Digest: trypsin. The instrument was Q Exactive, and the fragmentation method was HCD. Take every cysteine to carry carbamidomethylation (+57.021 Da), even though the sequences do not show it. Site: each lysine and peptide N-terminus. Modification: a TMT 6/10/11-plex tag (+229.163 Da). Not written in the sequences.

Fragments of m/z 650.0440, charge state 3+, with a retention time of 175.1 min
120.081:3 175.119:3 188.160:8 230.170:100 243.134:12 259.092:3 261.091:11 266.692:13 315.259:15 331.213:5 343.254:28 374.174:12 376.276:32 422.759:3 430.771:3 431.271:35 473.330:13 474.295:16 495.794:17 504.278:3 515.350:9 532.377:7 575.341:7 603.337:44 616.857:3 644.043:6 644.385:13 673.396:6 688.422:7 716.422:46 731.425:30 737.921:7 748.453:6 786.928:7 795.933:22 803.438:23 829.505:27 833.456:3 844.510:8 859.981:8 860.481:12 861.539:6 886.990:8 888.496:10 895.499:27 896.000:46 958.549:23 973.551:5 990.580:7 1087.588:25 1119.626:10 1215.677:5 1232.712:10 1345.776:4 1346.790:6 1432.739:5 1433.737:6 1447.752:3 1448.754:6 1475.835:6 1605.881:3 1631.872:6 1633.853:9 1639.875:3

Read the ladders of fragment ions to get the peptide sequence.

A precursor at m/z 650.0440 with charge 3+ means a neutral mass of 1947.110 Da.

y ladder, starting at 19.018 for water plus a proton, read from the C-terminus:
y1 376.276: +357.258 = K(+229.16)
y2 532.377: +156.101 = R
y4 748.453: +216.076 = a mass that would fit D + T, or E + S
y5 861.539: +113.086 = L/I
y6 990.580: +129.041 = E
y7 1119.626: +129.046 = E
y8 1232.712: +113.086 = L/I
y9 1345.776: +113.064 = L/I
Final y -> MH+: 602.34 = a gap of unknown composition

Here is the b series, read from the N-terminus and starting from a proton (1.007):
b1 343.254: +342.247 = L/I with the terminal +229.16
b2 474.295: +131.041 = M
b3 603.337: +129.042 = E
b4 716.422: +113.085 = L/I
b5 829.505: +113.083 = L/I
b6 958.549: +129.044 = E
b7 1087.588: +129.039 = E

Combined: LMELLEEL<216.076>RK. These steps give only the mass of each gap. L stands for leucine or isoleucine, which have the same mass.

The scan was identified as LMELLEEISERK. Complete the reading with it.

216.076: SE, 216.075 by calculation
Peptide mass: 1947.112 Da (calculated).

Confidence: 0.99
Fragment annotation: cleaved tag at 230.170 | internal-EL at 243.134 | internal-EE at 259.092 | internal-ME at 261.091 | y2(2+) at 266.692 | a1 at 315.259 | y3(2+) at 331.213 | b1 at 343.254 | internal-MEL at 374.174 | y1 at 376.276 | y5-NH3(2+) at 422.759 | y5(2+) at 431.271 | b2 at 474.295 | y6(2+) at 495.794 | y2-NH3 at 515.350 | y2 at 532.377 | a3 at 575.341 | b3 at 603.337 | y8(2+) at 616.857 | parent-H2O(3+) at 644.043 | y3-NH3 at 644.385 | y9(2+) at 673.396 | a4 at 688.422 | b4 at 716.422 | y4-NH3 at 731.425 | y10(2+) at 737.921 | y4 at 748.453 | b11(2+) at 786.928 | y11(2+) at 803.438 | b5 at 829.505 | y5-NH3 at 844.510 | y5 at 861.539 | b6 at 958.549 | y6-NH3 at 973.551 | y6 at 990.580 | b7 at 1087.588 | y7 at 1119.626 | y8-NH3 at 1215.677 | y8 at 1232.712 | y9 at 1345.776 | y9+i at 1346.790 | y11 at 1605.881